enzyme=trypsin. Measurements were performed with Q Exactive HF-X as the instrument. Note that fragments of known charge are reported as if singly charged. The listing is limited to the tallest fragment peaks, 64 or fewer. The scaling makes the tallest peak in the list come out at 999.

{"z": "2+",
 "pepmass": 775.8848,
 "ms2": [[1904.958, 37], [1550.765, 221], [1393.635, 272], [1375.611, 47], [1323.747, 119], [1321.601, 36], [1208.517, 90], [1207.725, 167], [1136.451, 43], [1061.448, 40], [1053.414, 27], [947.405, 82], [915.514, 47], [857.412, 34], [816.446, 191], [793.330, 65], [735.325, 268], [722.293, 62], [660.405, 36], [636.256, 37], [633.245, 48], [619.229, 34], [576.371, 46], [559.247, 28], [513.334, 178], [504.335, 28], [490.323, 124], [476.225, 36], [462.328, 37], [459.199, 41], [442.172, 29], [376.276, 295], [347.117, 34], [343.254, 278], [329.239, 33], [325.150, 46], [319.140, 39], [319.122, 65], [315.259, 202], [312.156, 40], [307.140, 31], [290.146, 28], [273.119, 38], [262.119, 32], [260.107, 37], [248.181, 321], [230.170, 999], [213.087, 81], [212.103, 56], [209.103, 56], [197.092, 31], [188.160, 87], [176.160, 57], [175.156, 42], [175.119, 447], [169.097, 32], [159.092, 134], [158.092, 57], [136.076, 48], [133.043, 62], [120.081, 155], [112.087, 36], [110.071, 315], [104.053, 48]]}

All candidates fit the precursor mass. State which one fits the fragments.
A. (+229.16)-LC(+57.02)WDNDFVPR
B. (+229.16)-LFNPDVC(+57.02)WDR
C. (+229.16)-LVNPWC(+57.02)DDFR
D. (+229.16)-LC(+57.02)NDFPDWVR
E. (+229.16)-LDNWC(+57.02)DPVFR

Option B: (+229.16)-LFNPDVC(+57.02)WDR. b and y ions with a match: 3 for A, 12 for B, 3 for C, 3 for D and 3 for E.

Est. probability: 99%
Peak labels: 230.17 = whole tag | 175.12 = y1+ | 343.25 = b1+ | 735.33 = y5+ | 1550.77 = prec+ | 315.26 = a1+ | 816.45 = b5+ | 120.08 = imm. F | 159.09 = imm. W | 490.32 = b2+ | 1208.52 = y9+ | 947.41 = y7+ | 133.04 = imm. C(cam) | 158.09 = y1-NH3+ | 915.51 = b6+ | 576.37 = a3+ | 459.20 = y3-NH3+ | 1061.45 = y8+ | 312.16 = internal PDV | 273.12 = y2-NH3+ | 636.26 = y4+ | 462.33 = a2+ | 476.23 = y3+ | 112.09 = imm. R-NH3 | 619.23 = y4-NH3+ | 290.15 = y2+